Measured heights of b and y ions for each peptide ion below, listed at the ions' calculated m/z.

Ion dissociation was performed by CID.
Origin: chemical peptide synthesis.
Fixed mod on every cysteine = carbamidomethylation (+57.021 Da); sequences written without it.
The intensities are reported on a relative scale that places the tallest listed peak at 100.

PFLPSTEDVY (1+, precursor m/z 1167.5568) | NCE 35
m/z: 358.21; Int: 2 <b3>
m/z: 455.27; Int: 2 <b4>
m/z: 542.30; Int: 6 <b5>
m/z: 643.34; Int: 11 <b6>
m/z: 772.39; Int: 22 <b7>
m/z: 810.35; Int: 100 <y7>
m/z: 887.41; Int: 52 <b8>
m/z: 923.44; Int: 35 <y8>
m/z: 986.48; Int: 78 <b9>

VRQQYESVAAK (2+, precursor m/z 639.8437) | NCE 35
m/z: 218.15; Int: 12 <y2>
m/z: 256.18; Int: 11 <b2>
m/z: 289.19; Int: 19 <y3>
m/z: 338.18; Int: 5 <b5^2>
m/z: 388.26; Int: 2 <y4>
m/z: 402.70; Int: 7 <b6^2>
m/z: 446.22; Int: 14 <b7^2>
m/z: 448.23; Int: 2 <y8^2>
m/z: 475.29; Int: 47 <y5>
m/z: 495.75; Int: 30 <b8^2>
m/z: 512.29; Int: 18 <b4>
m/z: 531.27; Int: 28 <b9^2>
m/z: 566.79; Int: 30 <b10^2>
m/z: 604.33; Int: 75 <y6>
m/z: 675.36; Int: 21 <b5>
m/z: 767.39; Int: 12 <y7>
m/z: 804.40; Int: 68 <b6>
m/z: 891.43; Int: 26 <b7>
m/z: 895.45; Int: 11 <y8>
m/z: 990.50; Int: 82 <b8>
m/z: 1023.51; Int: 19 <y9>
m/z: 1061.54; Int: 100 <b9>
m/z: 1132.57; Int: 98 <b10>

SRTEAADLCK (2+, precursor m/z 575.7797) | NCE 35
m/z: 244.14; Int: 2 <b2>
m/z: 307.14; Int: 16 <y2>
m/z: 366.17; Int: 2 <b7^2>
m/z: 420.23; Int: 42 <y3>
m/z: 422.71; Int: 3 <b8^2>
m/z: 474.23; Int: 8 <b4>
m/z: 502.73; Int: 4 <b9^2>
m/z: 535.25; Int: 7 <y4>
m/z: 545.27; Int: 5 <b5>
m/z: 606.29; Int: 3 <y5>
m/z: 616.30; Int: 8 <b6>
m/z: 677.33; Int: 8 <y6>
m/z: 731.33; Int: 100 <b7>
m/z: 806.37; Int: 2 <y7>
m/z: 844.42; Int: 40 <b8>
m/z: 907.42; Int: 7 <y8>
m/z: 1004.45; Int: 23 <b9>

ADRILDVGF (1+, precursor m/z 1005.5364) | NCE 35
m/z: 343.17; Int: 3 <b3>
m/z: 456.26; Int: 2 <b4>
m/z: 569.34; Int: 6 <b5>
m/z: 684.37; Int: 100 <b6>
m/z: 783.44; Int: 10 <b7>
m/z: 819.47; Int: 53 <y7>
m/z: 840.46; Int: 6 <b8>

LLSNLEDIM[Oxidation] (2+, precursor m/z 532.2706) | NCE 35
m/z: 166.05; Int: 5 <y1>
m/z: 227.18; Int: 1 <b2>
m/z: 279.14; Int: 4 <y2>
m/z: 428.25; Int: 6 <b4>
m/z: 523.21; Int: 100 <y4>
m/z: 541.33; Int: 31 <b5>
m/z: 636.29; Int: 1 <y5>
m/z: 670.38; Int: 3 <b6>
m/z: 785.40; Int: 4 <b7>
m/z: 898.49; Int: 14 <b8>

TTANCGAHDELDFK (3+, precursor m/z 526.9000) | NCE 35
m/z: 203.10; Int: 8 <b2>
m/z: 294.18; Int: 23 <y2>
m/z: 452.21; Int: 1 <y7^2>
m/z: 516.24; Int: 3 <y9^2>
m/z: 596.26; Int: 2 <y10^2>
m/z: 643.26; Int: 21 <b12^2>
m/z: 653.28; Int: 10 <y11^2>
m/z: 688.80; Int: 100 <y12^2>
m/z: 739.32; Int: 9 <y13^2>

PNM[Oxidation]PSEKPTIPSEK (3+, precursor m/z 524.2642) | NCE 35
m/z: 212.10; Int: 23 <b2>
m/z: 276.16; Int: 2 <y2>
m/z: 359.14; Int: 39 <b3>
m/z: 363.19; Int: 1 <y3>
m/z: 386.22; Int: 100 <y7^2>
m/z: 449.21; Int: 4 <b8^2>
m/z: 450.26; Int: 12 <y8^2>
m/z: 456.19; Int: 3 <b4>
m/z: 460.24; Int: 42 <y4>
m/z: 499.73; Int: 2 <b9^2>
m/z: 514.78; Int: 7 <y9^2>
m/z: 543.22; Int: 6 <b5>
m/z: 556.28; Int: 3 <b10^2>
m/z: 558.30; Int: 6 <y10^2>
m/z: 573.32; Int: 14 <y5>
m/z: 606.83; Int: 88 <y11^2>
m/z: 648.32; Int: 15 <b12^2>
m/z: 672.27; Int: 45 <b6>
m/z: 674.37; Int: 16 <y6>
m/z: 680.34; Int: 60 <y12^2>
m/z: 712.84; Int: 7 <b13^2>
m/z: 737.37; Int: 54 <y13^2>
m/z: 771.42; Int: 93 <y7>
m/z: 800.36; Int: 26 <b7>
m/z: 899.52; Int: 2 <y8>
m/z: 1111.55; Int: 3 <b10>
m/z: 1212.65; Int: 2 <y11>

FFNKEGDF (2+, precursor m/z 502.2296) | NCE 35
m/z: 166.09; Int: 15 <y1>
m/z: 281.11; Int: 3 <y2>
m/z: 295.14; Int: 25 <b2>
m/z: 338.13; Int: 1 <y3>
m/z: 355.16; Int: 1 <y6^2>
m/z: 409.19; Int: 5 <b3>
m/z: 419.69; Int: 23 <b7^2>
m/z: 428.70; Int: 8 <y7^2>
m/z: 467.18; Int: 6 <y4>
m/z: 537.28; Int: 3 <b4>
m/z: 595.27; Int: 9 <y5>
m/z: 666.32; Int: 4 <b5>
m/z: 709.32; Int: 100 <y6>
m/z: 723.35; Int: 4 <b6>
m/z: 838.37; Int: 31 <b7>
m/z: 856.38; Int: 9 <y7>

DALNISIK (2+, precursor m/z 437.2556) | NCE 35
m/z: 147.11; Int: 6 <y1>
m/z: 187.07; Int: 40 <b2>
m/z: 260.20; Int: 8 <y2>
m/z: 287.68; Int: 1 <y5^2>
m/z: 300.16; Int: 23 <b3>
m/z: 344.22; Int: 14 <y6^2>
m/z: 347.23; Int: 25 <y3>
m/z: 379.74; Int: 2 <y7^2>
m/z: 414.20; Int: 8 <b4>
m/z: 460.31; Int: 18 <y4>
m/z: 527.28; Int: 10 <b5>
m/z: 574.36; Int: 74 <y5>
m/z: 614.31; Int: 6 <b6>
m/z: 687.44; Int: 100 <y6>
m/z: 727.40; Int: 5 <b7>